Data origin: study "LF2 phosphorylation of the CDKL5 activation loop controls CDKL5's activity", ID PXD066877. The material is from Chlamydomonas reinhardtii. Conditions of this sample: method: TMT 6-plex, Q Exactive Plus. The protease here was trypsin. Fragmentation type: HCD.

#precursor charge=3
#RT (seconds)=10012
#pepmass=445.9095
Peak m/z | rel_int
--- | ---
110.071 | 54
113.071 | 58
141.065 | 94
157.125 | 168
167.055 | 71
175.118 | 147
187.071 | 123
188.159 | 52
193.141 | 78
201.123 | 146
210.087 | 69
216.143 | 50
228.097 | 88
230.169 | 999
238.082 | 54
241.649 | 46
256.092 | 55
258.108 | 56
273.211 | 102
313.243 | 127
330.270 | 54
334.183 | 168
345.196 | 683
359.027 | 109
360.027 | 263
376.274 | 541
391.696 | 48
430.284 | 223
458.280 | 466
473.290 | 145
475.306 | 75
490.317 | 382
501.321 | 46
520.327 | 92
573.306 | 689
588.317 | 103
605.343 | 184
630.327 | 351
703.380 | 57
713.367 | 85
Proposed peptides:
1) [TMT6plex]-DLDGTDNK[TMT6plex] (99%)
Modified residues: a TMT 6/10/11-plex tag on the N-terminus and a TMT 6/10/11-plex tag on K8
Molecular formula: C50[13C]8H96N12[15N]2O21
Calculated monoisotopic mass: 1334.7084 Da
Precursor mass error: -1.3 ppm
Share of listed intensity explained: 66%
Backbone bonds with an ion: 7 of 7
Precursor neutral mass: 1334.707 Da
Order taken from the database: none
Ion assignments: [(230.169, "whole tag"), (345.196, "b1"), (376.274, "y1"), (430.284, "a2"), (458.280, "b2"), (473.290, "y2-NH3"), (490.317, "y2"), (573.306, "b3"), (588.317, "y3-NH3"), (605.343, "y3"), (630.327, "b4"), (713.367, "b5-H2O")]